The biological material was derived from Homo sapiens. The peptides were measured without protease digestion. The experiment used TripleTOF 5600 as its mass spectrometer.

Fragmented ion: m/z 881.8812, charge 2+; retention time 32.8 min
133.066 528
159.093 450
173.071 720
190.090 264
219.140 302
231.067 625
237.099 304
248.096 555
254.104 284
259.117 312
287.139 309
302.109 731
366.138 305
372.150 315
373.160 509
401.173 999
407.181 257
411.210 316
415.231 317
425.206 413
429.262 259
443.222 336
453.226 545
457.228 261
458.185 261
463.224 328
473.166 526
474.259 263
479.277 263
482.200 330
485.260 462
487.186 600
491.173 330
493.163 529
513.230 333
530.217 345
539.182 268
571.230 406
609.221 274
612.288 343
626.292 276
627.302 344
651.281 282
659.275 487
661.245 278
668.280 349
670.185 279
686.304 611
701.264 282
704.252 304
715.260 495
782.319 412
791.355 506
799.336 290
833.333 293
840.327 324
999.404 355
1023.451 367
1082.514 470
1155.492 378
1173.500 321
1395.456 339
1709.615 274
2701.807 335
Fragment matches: [(425.206, "b4-H2O"), (443.222, "b4"), (473.166, "y5-H2O"), (491.173, "y5"), (668.280, "b6-H2O"), (686.304, "b6"), (701.264, "y7-H2O"), (799.336, "b7-H2O"), (833.333, "y8"), (1155.492, "b10-H2O"), (1173.500, "b10")]
Sequence: EAELQDMINEVDADGN 0.90
Formula: C70H111N19O32S
Monoisotopic mass: 1761.7363 Da
Precursor mass error: +6.5 ppm